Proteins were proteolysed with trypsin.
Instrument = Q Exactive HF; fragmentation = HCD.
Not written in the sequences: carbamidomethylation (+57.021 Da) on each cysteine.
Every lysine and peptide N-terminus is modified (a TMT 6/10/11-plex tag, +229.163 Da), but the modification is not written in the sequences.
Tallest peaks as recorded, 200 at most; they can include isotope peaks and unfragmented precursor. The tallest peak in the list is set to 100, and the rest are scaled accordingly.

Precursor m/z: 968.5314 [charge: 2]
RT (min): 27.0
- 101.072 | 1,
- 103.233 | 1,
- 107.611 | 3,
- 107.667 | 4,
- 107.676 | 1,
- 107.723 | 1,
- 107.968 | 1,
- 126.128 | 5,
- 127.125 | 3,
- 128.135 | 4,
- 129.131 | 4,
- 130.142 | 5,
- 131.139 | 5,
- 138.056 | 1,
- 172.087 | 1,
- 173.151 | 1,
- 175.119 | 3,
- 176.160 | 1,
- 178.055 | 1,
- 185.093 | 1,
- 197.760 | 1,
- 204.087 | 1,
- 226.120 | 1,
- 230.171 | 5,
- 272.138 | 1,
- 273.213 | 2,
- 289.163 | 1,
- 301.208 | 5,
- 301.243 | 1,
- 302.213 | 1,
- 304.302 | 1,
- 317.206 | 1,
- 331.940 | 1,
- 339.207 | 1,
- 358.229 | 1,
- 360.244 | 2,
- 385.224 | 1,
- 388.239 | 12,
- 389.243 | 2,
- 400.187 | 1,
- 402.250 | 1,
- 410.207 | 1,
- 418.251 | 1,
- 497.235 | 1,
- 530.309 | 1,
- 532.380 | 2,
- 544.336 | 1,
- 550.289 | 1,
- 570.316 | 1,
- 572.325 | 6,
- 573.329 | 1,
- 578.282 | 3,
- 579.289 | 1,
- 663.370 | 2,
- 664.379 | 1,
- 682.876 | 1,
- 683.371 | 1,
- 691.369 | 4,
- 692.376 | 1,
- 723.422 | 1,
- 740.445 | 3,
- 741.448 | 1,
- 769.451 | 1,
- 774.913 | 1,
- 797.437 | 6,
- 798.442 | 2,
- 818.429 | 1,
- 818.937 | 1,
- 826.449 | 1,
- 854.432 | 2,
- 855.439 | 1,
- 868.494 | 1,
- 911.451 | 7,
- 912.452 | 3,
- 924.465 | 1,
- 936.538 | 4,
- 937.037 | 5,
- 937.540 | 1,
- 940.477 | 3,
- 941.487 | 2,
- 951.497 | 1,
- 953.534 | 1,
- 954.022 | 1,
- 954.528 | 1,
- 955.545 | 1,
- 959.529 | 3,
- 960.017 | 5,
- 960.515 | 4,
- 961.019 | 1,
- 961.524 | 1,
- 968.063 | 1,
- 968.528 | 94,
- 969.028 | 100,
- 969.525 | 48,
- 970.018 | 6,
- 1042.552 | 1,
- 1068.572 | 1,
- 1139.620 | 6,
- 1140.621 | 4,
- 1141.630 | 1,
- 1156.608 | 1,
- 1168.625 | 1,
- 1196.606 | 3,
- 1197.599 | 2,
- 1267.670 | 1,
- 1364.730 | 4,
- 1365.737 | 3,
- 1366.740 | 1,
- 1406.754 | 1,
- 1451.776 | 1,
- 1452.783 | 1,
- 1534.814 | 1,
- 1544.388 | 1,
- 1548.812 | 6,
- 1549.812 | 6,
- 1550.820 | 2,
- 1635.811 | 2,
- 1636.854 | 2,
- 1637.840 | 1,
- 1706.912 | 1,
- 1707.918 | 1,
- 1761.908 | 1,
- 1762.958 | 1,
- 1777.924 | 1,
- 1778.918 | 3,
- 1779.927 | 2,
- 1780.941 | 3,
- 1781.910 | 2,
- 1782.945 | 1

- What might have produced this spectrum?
  ASPSPQPSSQPLQINR
Confidence: 0.99

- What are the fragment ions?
  m/z 101.072: immonium Q
m/z 126.128: reporter ion
m/z 127.125: reporter ion
m/z 128.135: reporter ion
m/z 129.131: reporter ion
m/z 130.142: reporter ion
m/z 131.139: reporter ion
m/z 175.119: y(1)
m/z 185.093: internal-SP
m/z 226.120: internal-PQ
m/z 230.171: intact tag
m/z 272.138: y(2)-NH3
m/z 273.213: a(1)
m/z 289.163: y(2)
m/z 301.208: b(1)
m/z 302.213: b(1) M+1
m/z 339.207: internal-QPL
m/z 360.244: a(2)
m/z 385.224: y(3)-NH3
m/z 388.239: b(2)
m/z 389.243: b(2) M+1
m/z 400.187: internal-QPSS
m/z 402.250: y(3)
m/z 410.207: internal-PSPQ
m/z 497.235: internal-PQPSS
m/z 530.309: y(4)
m/z 570.316: y(10)(2+)
m/z 572.325: b(4)
m/z 573.329: b(4) M+1
m/z 682.876: y(12)(2+)
m/z 723.422: y(6)-NH3
m/z 740.445: y(6)
m/z 741.448: y(6) M+1
m/z 774.913: y(14)(2+)
m/z 797.437: b(6)
m/z 798.442: b(6) M+1
m/z 818.429: y(15)(2+)
m/z 818.937: y(15)(2+) M+1
m/z 868.494: y(7)
m/z 955.545: y(8)
m/z 959.529: p-H2O(2+)
m/z 960.017: p-NH3(2+)
m/z 960.515: p-NH3(2+) M+1
m/z 961.019: p-NH3(2+) M+2
m/z 961.524: p-NH3(2+) M+3
m/z 968.528: p(2+)
m/z 969.028: p(2+) M+1
m/z 969.525: p(2+) M+2
m/z 970.018: p(2+) M+3
m/z 1042.552: y(9)
m/z 1068.572: b(9)
m/z 1139.620: y(10)
m/z 1140.621: y(10) M+1
m/z 1141.630: y(10) M+2
m/z 1168.625: a(10)
m/z 1196.606: b(10)
m/z 1267.670: y(11)
m/z 1364.730: y(12)
m/z 1365.737: y(12) M+1
m/z 1366.740: y(12) M+2
m/z 1406.754: b(12)
m/z 1451.776: y(13)
m/z 1452.783: y(13) M+1
m/z 1534.814: b(13)
m/z 1548.812: y(14)
m/z 1549.812: y(14) M+1
m/z 1550.820: y(14) M+2
m/z 1761.908: b(15)

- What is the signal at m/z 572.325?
  At m/z 572.325 the ion is b(4), which denotes the first 4 residues (ASPS), charge 1+.

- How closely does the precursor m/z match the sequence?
  Theory gives m/z 968.5261; the error is then +5.5 ppm.

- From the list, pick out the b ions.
  b1, b2, b4, b6, b9, b10, b12, b13 and b15.

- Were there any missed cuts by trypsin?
  Zero.